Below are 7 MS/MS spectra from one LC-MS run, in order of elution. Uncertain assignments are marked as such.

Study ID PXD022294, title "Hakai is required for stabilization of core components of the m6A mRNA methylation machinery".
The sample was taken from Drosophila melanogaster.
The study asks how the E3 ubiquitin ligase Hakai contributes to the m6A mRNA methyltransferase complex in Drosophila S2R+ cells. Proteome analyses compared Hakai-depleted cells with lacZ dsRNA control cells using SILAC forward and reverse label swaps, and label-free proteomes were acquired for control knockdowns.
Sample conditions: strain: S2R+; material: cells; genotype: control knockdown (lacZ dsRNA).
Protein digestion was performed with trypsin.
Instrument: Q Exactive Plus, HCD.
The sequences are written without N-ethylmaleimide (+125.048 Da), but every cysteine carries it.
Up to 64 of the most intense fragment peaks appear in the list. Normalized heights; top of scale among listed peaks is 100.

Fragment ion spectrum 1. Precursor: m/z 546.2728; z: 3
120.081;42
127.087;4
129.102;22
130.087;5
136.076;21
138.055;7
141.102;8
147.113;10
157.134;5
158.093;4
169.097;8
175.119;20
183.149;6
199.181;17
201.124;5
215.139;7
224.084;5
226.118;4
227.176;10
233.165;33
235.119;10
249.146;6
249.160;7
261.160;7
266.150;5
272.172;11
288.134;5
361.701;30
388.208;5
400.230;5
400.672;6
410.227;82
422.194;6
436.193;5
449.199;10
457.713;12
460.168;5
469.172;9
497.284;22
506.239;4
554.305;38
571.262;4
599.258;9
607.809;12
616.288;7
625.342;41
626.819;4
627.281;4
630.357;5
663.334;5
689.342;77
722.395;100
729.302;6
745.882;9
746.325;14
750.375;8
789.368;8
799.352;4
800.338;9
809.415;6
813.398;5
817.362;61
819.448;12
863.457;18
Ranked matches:
1. NSPHYFAPPAGPQPR at M+1 (prob. 0.99)
Mods: none
Molecular formula: C75H106N22O20
Intensity explained: 65%
Backbone bonds with an ion: 11 of 14
From protein: Protein ELYS homolog (Elys, Q9VWE6)
Taxon: Drosophila melanogaster
Residues whose order the peaks leave open: N1-H4
Marked peaks:
- imm F, 120.081
- imm Y, 136.076
- AP-CO internal, 141.102
- y1-NH3, 158.093
- AP internal, 169.097
- y1, 175.119
- PQ internal, 226.118
- PH internal, 235.119
- y4²⁺, 249.146
- APP internal, 266.150
- y2, 272.172
- y7²⁺, 361.701
- y3, 400.230
- b7-NH3²⁺, 400.672
- y8²⁺, 410.227
- b4, 436.193
- b8-NH3²⁺, 449.199
- b8²⁺, 457.713
- y4, 497.284
- b9²⁺, 506.239
- y5, 554.305
- a5, 571.262
- b5, 599.258
- PHYFA internal, 616.288
- y6, 625.342
- y7, 722.395
- b6-NH3, 729.302
- b6, 746.325
- a7, 789.368
- b7-H2O, 799.352
- b7-NH3, 800.338
- b7, 817.362
- y8, 819.448

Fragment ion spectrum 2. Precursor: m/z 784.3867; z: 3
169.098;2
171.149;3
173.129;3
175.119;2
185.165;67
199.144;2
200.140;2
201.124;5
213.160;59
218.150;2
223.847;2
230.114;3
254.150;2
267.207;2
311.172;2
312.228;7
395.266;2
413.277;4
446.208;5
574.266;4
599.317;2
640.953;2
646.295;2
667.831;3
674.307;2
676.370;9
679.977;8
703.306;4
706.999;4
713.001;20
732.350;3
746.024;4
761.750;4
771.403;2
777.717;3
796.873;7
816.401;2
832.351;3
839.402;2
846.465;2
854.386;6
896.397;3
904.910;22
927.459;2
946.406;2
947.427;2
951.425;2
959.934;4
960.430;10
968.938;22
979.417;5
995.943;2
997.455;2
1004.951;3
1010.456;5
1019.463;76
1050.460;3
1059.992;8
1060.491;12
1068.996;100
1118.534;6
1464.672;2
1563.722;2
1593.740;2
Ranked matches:
1. LVVTQTDEERKAFEEQCAK at M+2 (prob. 0.99)
Mods: only the fixed ones
Molecular formula: C100H161N27O36S
Intensity explained: 88%
Backbone bonds with an ion: 16 of 18
From protein: RNA-binding protein 4F (Rnp4F, Q9W4D2)
Taxon: Drosophila melanogaster
Residues whose order the peaks leave open: R10-K11, A18-K19
Marked peaks:
- VV-CO internal, 171.149
- a2, 185.165
- VV internal, 199.144
- y2-H2O, 200.140
- y2-NH3, 201.124
- b2, 213.160
- y2, 218.150
- TQ internal, 230.114
- b3, 312.228
- b4-H2O, 395.266
- b4, 413.277
- y3, 446.208
- y4, 574.266
- y10²⁺, 667.831
- y16³⁺, 679.977
- y5, 703.306
- y17³⁺, 713.001
- y11²⁺, 732.350
- y18³⁺, 746.024
- parent-H2O³⁺, 777.717
- y12²⁺, 796.873
- y6, 832.351
- y13²⁺, 854.386
- y14-NH3²⁺, 896.397
- y14²⁺, 904.910
- y15-H2O²⁺, 959.934
- y15-NH3²⁺, 960.430
- y15²⁺, 968.938
- y7, 979.417
- y16-H2O²⁺, 1010.456
- y16²⁺, 1019.463
- y8, 1050.460
- y17-H2O²⁺, 1059.992
- y17-NH3²⁺, 1060.491
- y17²⁺, 1068.996
- y18²⁺, 1118.534

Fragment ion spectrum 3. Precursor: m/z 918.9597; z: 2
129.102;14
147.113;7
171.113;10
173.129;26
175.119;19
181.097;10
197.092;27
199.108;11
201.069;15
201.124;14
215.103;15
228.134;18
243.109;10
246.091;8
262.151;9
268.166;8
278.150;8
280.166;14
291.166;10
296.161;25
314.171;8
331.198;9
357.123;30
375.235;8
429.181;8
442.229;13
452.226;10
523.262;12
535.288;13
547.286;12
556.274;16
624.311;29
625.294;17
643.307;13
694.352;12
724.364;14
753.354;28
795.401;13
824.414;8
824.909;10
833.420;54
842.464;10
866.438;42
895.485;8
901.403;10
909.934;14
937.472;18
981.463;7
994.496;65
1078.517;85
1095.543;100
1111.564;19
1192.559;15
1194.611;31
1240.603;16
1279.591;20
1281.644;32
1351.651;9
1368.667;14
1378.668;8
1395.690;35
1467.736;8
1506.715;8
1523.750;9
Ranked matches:
1. (+42.01)-ATVQNSVTGALETANYR (prob. 0.85)
Mods: acetylation on the N-terminus
Molecular formula: C77H125N23O29
Intensity explained: 64%
Backbone bonds with an ion: 14 of 16
From protein: procollagen-proline 4-dioxygenase (PH4alphaEFB, Q9VA69)
Taxon: Drosophila melanogaster
Residues whose order the peaks leave open: A1-T2, N15-Y16
Marked peaks:
- TV-CO internal, 173.129
- y1, 175.119
- b2-H2O, 197.092
- TV internal, 201.124
- b2, 215.103
- VQ internal, 228.134
- QN internal, 243.109
- b3-H2O, 296.161
- b3, 314.171
- b4, 442.229
- y3, 452.226
- y4, 523.262
- b5, 556.274
- y5, 624.311
- b6-H2O, 625.294
- b6, 643.307
- b7-H2O, 724.364
- y6, 753.354
- y7, 866.438
- y8, 937.472
- y9, 994.496
- y10-NH3, 1078.517
- y10, 1095.543
- y11, 1194.611
- y12, 1281.644
- b14-NH3, 1368.667
- y13-NH3, 1378.668
- y13, 1395.690
- y14-NH3, 1506.715
- y14, 1523.750

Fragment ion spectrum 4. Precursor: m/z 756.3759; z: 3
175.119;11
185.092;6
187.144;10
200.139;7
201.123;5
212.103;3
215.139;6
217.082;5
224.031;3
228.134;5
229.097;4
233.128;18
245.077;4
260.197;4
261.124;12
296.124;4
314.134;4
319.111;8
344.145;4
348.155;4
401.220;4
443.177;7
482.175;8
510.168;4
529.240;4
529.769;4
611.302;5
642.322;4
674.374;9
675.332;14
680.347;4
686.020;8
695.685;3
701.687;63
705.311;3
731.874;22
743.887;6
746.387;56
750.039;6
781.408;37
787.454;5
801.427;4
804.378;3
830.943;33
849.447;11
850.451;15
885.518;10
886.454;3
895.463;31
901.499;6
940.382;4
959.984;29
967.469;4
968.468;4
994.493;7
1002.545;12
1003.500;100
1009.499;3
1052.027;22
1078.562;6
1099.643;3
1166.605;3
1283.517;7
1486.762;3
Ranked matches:
1. YPSEEVVLQYAADREQVNR at M+1 (prob. 0.99)
Mods: none
Molecular formula: C98H152N28O34
Intensity explained: 66%
Backbone bonds with an ion: 12 of 18
From protein: phosphatidylinositol 3-kinase (Pi3K92E, H1ZY88)
Taxon: Drosophila melanogaster
Residues whose order the peaks leave open: A11-D13, R14-N18
Marked peaks:
- y1, 175.119
- PS internal, 185.092
- QV-CO internal, 200.139
- SE internal, 217.082
- QV internal, 228.134
- a2, 233.128
- b2, 261.124
- PSE-H2O internal, 296.124
- PSE internal, 314.134
- b3, 348.155
- y6²⁺, 401.220
- PSEE internal, 443.177
- DREQ internal, 529.240
- y9²⁺, 529.769
- y10²⁺, 611.302
- y11²⁺, 675.332
- y18³⁺, 701.687
- b6, 705.311
- y12²⁺, 731.874
- parent-H2O³⁺, 750.039
- y13²⁺, 781.408
- y6, 801.427
- b7, 804.378
- y14²⁺, 830.943
- y15-H2O²⁺, 886.454
- y15²⁺, 895.463
- y16²⁺, 959.984
- y17-H2O²⁺, 994.493
- y17²⁺, 1003.500
- y18²⁺, 1052.027

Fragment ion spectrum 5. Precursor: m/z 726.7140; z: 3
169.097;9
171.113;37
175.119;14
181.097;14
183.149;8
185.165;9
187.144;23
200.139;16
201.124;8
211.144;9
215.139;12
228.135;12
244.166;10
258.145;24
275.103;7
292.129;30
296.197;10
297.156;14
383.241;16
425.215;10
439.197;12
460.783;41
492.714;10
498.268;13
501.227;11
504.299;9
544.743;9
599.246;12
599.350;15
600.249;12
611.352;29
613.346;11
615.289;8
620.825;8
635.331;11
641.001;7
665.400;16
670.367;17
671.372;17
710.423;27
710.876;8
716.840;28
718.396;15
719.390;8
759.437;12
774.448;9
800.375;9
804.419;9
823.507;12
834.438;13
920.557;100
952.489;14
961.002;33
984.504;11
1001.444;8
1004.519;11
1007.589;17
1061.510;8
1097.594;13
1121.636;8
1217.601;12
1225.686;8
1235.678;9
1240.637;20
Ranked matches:
1. GLSPAQQW(+3.99)ANNSPLVLDHVK (prob. 0.80)
Marked peaks:
- PA internal, 169.097
- b2, 171.113
- PL-CO internal, 183.149
- LS internal, 201.124
- PL internal, 211.144
- b3, 258.145
- PAQ internal, 297.156
- y3, 383.241
- PAQQ internal, 425.215
- y8²⁺, 460.783
- y4, 498.268
- y9²⁺, 504.299
- y5, 611.352
- PAQQW(+3.99) internal, 615.289
- y17³⁺, 641.001
- y6, 710.423
- y14-NH3²⁺, 804.419
- y7, 823.507
- y8, 920.557
- y17-NH3²⁺, 952.489
- y17²⁺, 961.002
- y18²⁺, 1004.519
- y9, 1007.589
- y10, 1121.636
- y11, 1235.678

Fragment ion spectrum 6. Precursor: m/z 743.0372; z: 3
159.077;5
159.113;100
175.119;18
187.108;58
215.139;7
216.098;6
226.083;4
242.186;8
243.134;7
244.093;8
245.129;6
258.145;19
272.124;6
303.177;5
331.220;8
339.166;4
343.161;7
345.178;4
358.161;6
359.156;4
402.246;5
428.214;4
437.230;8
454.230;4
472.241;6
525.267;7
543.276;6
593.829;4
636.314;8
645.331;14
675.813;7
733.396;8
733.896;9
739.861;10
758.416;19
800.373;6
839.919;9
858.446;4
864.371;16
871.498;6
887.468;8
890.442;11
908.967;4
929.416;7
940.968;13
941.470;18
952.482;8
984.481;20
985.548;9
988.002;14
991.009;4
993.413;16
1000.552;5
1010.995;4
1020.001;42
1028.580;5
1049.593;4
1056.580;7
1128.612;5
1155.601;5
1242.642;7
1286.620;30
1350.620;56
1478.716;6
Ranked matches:
1. SVASTTSLKPFIECSM(+15.99)VQR at M+2 (prob. 0.99)
Mods: oxidation on M16
Molecular formula: C95H157N25O32S2
Intensity explained: 73%
Backbone bonds with an ion: 13 of 18
From protein: Intermembrane lipid transfer protein Vps13 (Vps13, A1Z713)
Taxon: Drosophila melanogaster
Residues whose order the peaks leave open: S1-V2, S7-L8, P10-I12, S15-M16
Marked peaks:
- AS internal, 159.077
- a2, 159.113
- y1, 175.119
- b2, 187.108
- IE-CO internal, 215.139
- LK internal, 242.186
- IE internal, 243.134
- PF internal, 245.129
- b3, 258.145
- y2, 303.177
- b4, 345.178
- y3, 402.246
- b5-H2O, 428.214
- y5, 636.314
- y10²⁺, 675.813
- y11²⁺, 739.861
- y6-CH4SO, 800.373
- y13²⁺, 839.919
- y14-CH4SO²⁺, 858.446
- y6, 864.371
- y14²⁺, 890.442
- y15-CH4SO²⁺, 908.967
- y7-CH4SO, 929.416
- y15²⁺, 940.968
- y15²⁺ 13C, 941.470
- y16-CH4SO²⁺, 952.482
- y16²⁺, 984.481
- y17-CH4SO²⁺, 988.002
- y7, 993.413
- y17-H2O²⁺, 1010.995
- y17²⁺, 1020.001
- y10-CH4SO, 1286.620
- y10, 1350.620
- y11, 1478.716

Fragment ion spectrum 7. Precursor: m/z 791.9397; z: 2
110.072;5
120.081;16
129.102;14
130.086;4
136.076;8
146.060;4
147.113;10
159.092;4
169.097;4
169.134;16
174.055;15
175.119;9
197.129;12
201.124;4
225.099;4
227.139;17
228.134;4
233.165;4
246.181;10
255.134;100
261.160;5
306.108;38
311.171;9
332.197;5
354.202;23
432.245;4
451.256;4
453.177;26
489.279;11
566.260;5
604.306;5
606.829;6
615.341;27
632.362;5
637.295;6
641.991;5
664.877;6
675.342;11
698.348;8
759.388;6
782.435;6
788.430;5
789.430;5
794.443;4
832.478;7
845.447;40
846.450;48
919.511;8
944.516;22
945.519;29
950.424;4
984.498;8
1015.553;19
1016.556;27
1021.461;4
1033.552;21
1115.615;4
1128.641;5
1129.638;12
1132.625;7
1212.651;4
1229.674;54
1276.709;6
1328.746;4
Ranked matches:
1. (+26.02)-LDVPVNSSLSLADVK (prob. 0.85)
Mods: an acetaldehyde adduct on the N-terminus
Intensity explained: 45%
Backbone bonds with an ion: 10 of 14
Residues whose order the peaks leave open: L1-D2, S8-L9, S10-L11, A12-D13
Marked peaks:
- y1-H2O, 129.102
- y1-NH3, 130.086
- y1, 147.113
- VP-CO internal, 169.134
- VP internal, 197.129
- SL internal, 201.124
- a2, 227.139
- y2, 246.181
- b2, 255.134
- PVN internal, 311.171
- b3, 354.202
- y4, 432.245
- b4, 451.256
- y12-NH3²⁺, 606.829
- y12²⁺, 615.341
- y6, 632.362
- y13²⁺, 664.877
- y8, 832.478
- y9, 919.511
- y10, 1033.552
- y11, 1132.625
- y12-NH3, 1212.651
- y12, 1229.674
- y13, 1328.746